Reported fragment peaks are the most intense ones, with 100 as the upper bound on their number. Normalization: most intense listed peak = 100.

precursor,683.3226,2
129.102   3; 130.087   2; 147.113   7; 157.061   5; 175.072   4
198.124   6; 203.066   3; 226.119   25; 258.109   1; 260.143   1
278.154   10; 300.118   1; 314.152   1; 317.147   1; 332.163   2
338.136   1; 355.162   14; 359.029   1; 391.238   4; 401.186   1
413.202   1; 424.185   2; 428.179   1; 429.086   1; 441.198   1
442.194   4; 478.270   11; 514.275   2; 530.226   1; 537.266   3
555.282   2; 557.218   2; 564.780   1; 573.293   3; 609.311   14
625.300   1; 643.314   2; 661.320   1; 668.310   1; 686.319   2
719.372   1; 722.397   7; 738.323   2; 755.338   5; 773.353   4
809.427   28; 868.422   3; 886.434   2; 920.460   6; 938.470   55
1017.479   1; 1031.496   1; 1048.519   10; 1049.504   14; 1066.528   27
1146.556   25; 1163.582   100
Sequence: SDPQESIMSLMK
Probability: 99%
Theoretical neutral mass: 1364.6316 Da
Error: -0.7 ppm
Intensity explained: 90%
Backbone bonds with an ion: 10 of 11
Peak labels:
- 1163.58: y_10
- 938.47: y_8
- 809.43: y_7
- 1066.53: y_9
- 1146.56: y_10-NH3
- 226.12: PQ internal
- 609.31: y_5
- 355.16: PQE internal
- 1049.50: y_9-NH3
- 478.27: y_4
- 1048.52: y_9-H2O
- 278.15: y_2
- 722.40: y_6
- 147.11: y_1
- 198.12: PQ-CO internal
- 920.46: y_8-H2O
- 442.19: PQES internal
- 175.07: a_2
- 391.24: y_3
- 203.07: b_2
- 573.29: y_10-H2O++
- 129.10: y_1-H2O
- 130.09: y_1-NH3
- 332.16: SIM internal
- 686.32: PQESIM internal
- 555.28: PQESI internal
- 557.22: b_5
- 258.11: QE internal
- 428.18: b_4
- 300.12: b_3
- 260.14: y_2-H2O
- 314.15: SIM-H2O internal

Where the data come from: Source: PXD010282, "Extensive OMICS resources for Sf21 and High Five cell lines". Organisms in this study: Spodoptera frugiperda and Trichoplusia ni. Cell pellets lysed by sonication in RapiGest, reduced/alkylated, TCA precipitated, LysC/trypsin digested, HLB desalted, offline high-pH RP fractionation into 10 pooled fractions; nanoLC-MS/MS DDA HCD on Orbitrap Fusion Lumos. Conditions of this sample: strain: High Five; material: cells; extract: tryptic peptides, high pH reversed-phase prefractionated; method: MaxQuant Andromeda peak list, HCD FTMS. The proteins underwent trypsin digestion. These are deconvoluted peaks, so an ion of higher charge, the precursor included, can appear at its 1+ m/z.